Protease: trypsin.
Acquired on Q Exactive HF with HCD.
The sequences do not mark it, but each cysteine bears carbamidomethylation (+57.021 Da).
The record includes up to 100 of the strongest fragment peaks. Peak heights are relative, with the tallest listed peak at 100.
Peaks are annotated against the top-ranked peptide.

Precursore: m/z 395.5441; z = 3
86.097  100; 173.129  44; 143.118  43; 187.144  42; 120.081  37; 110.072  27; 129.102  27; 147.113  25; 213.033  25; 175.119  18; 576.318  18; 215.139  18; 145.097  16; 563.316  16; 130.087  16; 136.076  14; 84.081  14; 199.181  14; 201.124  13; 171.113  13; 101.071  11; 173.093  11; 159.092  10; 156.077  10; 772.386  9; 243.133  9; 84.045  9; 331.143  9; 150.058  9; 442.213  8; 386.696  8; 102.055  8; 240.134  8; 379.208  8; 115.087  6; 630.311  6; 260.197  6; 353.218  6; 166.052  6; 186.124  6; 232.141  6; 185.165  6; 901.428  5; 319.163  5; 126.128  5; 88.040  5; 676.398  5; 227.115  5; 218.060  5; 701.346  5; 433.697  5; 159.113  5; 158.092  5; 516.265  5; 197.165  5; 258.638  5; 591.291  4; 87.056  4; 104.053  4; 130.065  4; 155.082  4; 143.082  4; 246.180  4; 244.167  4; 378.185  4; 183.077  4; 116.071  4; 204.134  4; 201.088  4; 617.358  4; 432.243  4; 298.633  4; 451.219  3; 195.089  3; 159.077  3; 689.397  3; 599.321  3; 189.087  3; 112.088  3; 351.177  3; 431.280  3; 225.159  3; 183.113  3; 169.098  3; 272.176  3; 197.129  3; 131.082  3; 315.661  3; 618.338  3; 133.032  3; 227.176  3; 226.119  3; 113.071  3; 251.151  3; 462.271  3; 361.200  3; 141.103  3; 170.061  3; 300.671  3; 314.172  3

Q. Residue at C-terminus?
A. Arginine [R].

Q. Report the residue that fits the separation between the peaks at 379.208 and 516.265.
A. Measured gap 137.057 versus residue mass 137.059: a match to histidine (H).

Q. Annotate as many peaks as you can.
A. y1 175.119, y2 232.141, y3 379.208, y4 516.265, y4++ 258.638, y5 630.311, y5++ 315.661, y6 701.346, y6++ 351.177, y7 772.386, y7++ 386.696, y8 901.428, y8++ 451.219, b2 171.113, y1-NH3 158.092, y3-H2O 361.200, y7-NH3++ 378.185, y8-H2O++ 442.213, a2 143.118, internal IEA 314.172, Imm-E-H2O 84.045, Imm-L/I 86.097, Imm-N 87.056, Imm-E 102.055, Imm-H 110.072, Imm-R-NH3 112.088, Imm-F 120.081

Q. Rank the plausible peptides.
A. AVIEAANHFGR
Estimated probability: 99%
Next best: n/a

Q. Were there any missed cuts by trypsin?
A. None were missed.